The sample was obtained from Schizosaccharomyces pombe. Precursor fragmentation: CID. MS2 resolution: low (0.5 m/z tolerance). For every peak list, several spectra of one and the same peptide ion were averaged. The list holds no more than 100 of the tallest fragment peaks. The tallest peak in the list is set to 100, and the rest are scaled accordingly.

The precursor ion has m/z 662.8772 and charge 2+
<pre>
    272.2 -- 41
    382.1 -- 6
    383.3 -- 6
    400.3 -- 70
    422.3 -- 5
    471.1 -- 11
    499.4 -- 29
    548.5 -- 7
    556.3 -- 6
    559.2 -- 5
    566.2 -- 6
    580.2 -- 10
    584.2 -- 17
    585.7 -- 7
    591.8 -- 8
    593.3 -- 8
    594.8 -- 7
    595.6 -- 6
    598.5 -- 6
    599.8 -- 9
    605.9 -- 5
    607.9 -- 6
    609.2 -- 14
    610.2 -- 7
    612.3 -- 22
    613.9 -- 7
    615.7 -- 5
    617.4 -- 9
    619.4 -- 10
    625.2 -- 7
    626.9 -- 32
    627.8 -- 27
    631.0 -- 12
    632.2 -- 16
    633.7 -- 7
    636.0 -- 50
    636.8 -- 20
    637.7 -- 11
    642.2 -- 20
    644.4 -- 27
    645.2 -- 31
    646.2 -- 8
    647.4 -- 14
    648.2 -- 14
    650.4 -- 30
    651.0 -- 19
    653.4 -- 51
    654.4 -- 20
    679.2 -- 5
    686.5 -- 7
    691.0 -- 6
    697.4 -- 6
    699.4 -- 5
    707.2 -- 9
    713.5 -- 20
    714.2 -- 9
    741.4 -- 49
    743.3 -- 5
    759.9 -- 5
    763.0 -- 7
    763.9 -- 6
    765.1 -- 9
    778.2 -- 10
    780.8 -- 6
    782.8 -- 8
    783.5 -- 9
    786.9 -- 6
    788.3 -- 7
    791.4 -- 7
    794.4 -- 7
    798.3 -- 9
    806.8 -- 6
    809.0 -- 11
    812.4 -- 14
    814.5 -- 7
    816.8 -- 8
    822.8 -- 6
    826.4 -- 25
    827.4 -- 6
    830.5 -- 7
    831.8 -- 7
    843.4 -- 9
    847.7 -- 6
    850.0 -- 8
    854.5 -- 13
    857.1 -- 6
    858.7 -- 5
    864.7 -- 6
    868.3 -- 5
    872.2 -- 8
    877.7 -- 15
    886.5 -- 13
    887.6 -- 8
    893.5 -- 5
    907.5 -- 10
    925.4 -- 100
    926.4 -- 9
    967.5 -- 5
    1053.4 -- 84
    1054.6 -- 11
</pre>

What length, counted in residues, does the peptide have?
It has 11 residues.

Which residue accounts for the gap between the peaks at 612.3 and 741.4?
The residue matching the gap of 129.1 is glutamate (E), residue mass 129.0.

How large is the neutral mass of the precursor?
The neutral mass is 1323.740 Da, from (m/z − 1.00728) × 2.

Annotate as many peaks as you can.
y(2) +PR 272.2; y(3) +Q 400.3; y(4) +V 499.4; y(5) +L 612.3; y(6) +E 741.4; y(7) +I 854.5; y(8) +L 967.5; b(4) 471.1; b(5) +I 584.2; b(6) +E 713.5; b(7) +L 826.4; b(8) +V 925.4; b(9) +Q 1053.4; b(5)-H2O 566.2; b(8)-H2O 907.5; parent-H2O++ 653.4; b(7) isotope 827.4; b(8) isotope 926.4; b(9) isotope 1054.6

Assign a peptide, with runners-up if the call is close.
* LDELIELVQPR: 0.99

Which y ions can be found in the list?
y2, y3, y4, y5, y6, y7 and y8.

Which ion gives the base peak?
Peak at m/z 925.4, assigned b(8): the first 8 residues (LDELIELV), charge 1+.

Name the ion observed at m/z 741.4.
The annotation at m/z 741.4 is y(6), which stands for the last 6 residues (ELVQPR), charge 1+.

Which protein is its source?
Glutamate--tRNA ligase, mitochondrial (mse1, Q9HDX9), residues 363 to 373.